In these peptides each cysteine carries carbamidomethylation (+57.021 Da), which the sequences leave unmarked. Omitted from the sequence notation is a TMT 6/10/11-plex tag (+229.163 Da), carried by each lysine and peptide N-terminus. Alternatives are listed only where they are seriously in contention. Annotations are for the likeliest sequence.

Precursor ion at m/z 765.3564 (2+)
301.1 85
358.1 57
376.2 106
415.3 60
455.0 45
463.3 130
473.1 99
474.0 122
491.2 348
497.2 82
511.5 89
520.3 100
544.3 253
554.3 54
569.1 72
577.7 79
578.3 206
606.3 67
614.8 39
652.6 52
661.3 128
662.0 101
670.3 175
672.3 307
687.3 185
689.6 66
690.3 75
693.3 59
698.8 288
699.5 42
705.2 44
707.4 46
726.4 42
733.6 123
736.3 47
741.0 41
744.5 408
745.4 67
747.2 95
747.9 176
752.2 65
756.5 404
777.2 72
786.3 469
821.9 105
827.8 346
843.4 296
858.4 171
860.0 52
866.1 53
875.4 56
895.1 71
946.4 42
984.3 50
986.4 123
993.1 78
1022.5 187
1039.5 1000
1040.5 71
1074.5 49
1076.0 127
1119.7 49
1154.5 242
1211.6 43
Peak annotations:
y4	376.2
y5 +D	491.2
y7 +PV	687.3
y8 +G	744.5
y9 +N	858.4
y10 +Q	986.4
b2 +NA	415.3
b3 +E	544.3
b4 +Q	672.3
b5 +N	786.3
b6 +G	843.4
b8 +PV	1039.5
b9 +D	1154.5
b10 +G	1211.6
y3-H2O	301.1
y4-H2O	358.1
y5-H2O	473.1
y7-NH3	670.3
y8-H2O	726.4
b8-NH3	1022.5
precursor-H2O 2+	756.5
y8 M+1	745.4
b8 M+1	1040.5
Proposed peptides:
* NAEQNGPVDGQGD (prob. 99%)
Calculated mass: 1528.6957 Da; Share of listed intensity explained: 59%; Bonds covered: 8 of 12; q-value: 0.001; Protein: Heat shock 70 kDa protein 4 (HSPA4, P34932); Observed mass: 1528.698 Da; Termini: one end was not made by the enzyme; Stretches of unproven order: N1-A2, P7-V8, Q11-D13

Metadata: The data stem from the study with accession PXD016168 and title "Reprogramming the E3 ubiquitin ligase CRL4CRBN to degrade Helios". The analysed material came from Homo sapiens. Conditions of this sample: run type: fraction series; strain: Jurkat; material: cells; health: T-cell acute lymphoblastic leukemia cell line; time: 4 hours; tmt channels: vehicle (DMSO) x3, ALV1 1 µM, ALV2 1 µM; fraction: 1. Digestion protease: trypsin. Fragmentation was carried out by CID, with Orbitrap Fusion Lumos as the instrument. MS2 resolution: low (0.5 m/z tolerance).